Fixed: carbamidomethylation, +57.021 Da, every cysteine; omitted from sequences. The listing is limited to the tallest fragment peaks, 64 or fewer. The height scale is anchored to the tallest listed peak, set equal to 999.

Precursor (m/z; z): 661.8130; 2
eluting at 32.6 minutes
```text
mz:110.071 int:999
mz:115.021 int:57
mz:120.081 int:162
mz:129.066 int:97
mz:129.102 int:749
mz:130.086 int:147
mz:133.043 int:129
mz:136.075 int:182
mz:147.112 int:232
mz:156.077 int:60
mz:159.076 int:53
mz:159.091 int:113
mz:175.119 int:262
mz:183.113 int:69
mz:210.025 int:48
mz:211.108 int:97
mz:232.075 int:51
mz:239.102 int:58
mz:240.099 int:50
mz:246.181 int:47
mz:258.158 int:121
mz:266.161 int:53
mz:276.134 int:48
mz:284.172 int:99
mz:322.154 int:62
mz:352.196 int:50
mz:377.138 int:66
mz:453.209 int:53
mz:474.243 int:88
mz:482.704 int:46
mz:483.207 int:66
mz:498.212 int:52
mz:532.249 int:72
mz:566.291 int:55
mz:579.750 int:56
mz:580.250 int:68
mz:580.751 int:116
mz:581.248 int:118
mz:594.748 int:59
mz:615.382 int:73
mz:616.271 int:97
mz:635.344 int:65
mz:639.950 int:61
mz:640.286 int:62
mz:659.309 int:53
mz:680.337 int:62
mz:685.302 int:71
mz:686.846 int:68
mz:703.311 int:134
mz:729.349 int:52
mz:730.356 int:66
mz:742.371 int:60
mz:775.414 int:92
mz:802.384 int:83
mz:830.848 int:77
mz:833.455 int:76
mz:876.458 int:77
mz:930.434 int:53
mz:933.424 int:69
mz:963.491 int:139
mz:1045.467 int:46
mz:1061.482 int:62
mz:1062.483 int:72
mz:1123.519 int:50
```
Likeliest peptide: AGACSTCAGQIVK
Chance of being right: 0.90
Mods: only the fixed ones
Theoretical neutral mass: 1321.6119 Da
Mass error: -0.3 ppm
Explained intensity: 27%
Bonds covered: 8 of 12
Neutral mass: 1321.611 Da
Order not shown by the fragments: A1-G2, A8-I11
Peak annotations: {"b2": 129.066, "y1-H2O": 129.102, "y1-NH3": 130.086, "Imm-C(cam)": 133.043, "y1": 147.112, "y2": 246.181, "y6": 615.382, "y7": 775.414, "y8": 876.458, "y9": 963.491, "y10": 1123.519}

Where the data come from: Conditions of this sample: organism: Brassica napus; material: rapeseed protein isolate; extract: alkaline extraction, acid precipitation, soluble at pH 7.2, ultrafiltration 3 kDa. The proteins were cleaved with trypsin. Data were collected with HCD fragmentation on Orbitrap Exploris 480.